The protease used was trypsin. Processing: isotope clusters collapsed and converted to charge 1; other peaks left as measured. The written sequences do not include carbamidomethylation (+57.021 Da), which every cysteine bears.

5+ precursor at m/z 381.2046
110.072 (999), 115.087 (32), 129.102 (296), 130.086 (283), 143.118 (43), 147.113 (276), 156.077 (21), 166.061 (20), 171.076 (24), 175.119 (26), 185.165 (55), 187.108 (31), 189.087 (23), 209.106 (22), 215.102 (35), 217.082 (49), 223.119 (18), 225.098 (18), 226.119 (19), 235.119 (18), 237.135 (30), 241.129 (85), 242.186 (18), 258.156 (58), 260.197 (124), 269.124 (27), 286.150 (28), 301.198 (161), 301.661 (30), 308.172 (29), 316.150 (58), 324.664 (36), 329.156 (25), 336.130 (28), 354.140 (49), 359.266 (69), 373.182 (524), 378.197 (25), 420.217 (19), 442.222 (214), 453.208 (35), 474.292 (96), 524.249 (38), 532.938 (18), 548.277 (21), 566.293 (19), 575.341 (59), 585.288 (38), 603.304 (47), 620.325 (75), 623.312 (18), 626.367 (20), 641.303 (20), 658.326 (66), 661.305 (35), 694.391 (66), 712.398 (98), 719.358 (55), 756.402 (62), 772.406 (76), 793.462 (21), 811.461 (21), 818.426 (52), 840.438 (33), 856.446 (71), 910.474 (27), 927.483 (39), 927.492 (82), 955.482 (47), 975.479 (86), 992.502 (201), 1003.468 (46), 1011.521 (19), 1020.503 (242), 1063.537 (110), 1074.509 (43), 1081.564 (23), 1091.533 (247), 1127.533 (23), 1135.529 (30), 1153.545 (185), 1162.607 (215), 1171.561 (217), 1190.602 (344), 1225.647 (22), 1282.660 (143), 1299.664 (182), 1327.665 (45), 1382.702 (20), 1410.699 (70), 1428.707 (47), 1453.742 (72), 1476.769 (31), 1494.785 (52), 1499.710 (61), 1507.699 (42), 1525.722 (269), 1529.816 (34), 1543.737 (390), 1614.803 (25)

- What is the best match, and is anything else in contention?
  - TRDERPQHAVHTDVIK (99%)

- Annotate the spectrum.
  110.072: imm(H) | 129.102: y1-H2O+ | 130.086: y1-NH3+ | 147.113: y1+ | 187.108: internal DV-CO | 189.087: internal TD-CO | 215.102: internal DV | 217.082: internal TD | 226.119: internal PQ | 237.135: internal VH | 241.129: b2-NH3+ | 242.186: y2-H2O+ | 258.156: b2+ | 260.197: y2+ | 286.150: internal ER | 308.172: internal HAV | 316.150: internal TDV | 336.130: internal HTD-H2O | 354.140: internal HTD | 359.266: y3+ | 373.182: b3+ | 378.197: b6++ | 442.222: b7++ | 453.208: internal VHTD | 474.292: y4+ | 548.277: b14+++ | 575.341: y5+ | 641.303: b5-NH3+ | 658.326: b5+ | 694.391: y6-H2O+ | 712.398: y6+ | 756.402: y13-H2O++ | 793.462: y7-H2O+ | 811.461: y7+ | 992.502: a8+ | 1003.468: b8-NH3+ | 1020.503: b8+ | 1063.537: a9+ | 1074.509: b9-NH3+ | 1091.533: b9+ | 1162.607: a10+ | 1190.602: b10+ | 1299.664: a11+ | 1327.665: b11+ | 1410.699: b12-H2O+ | 1428.707: b12+ | 1525.722: b13-H2O+ | 1529.816: y13+ | 1543.737: b13+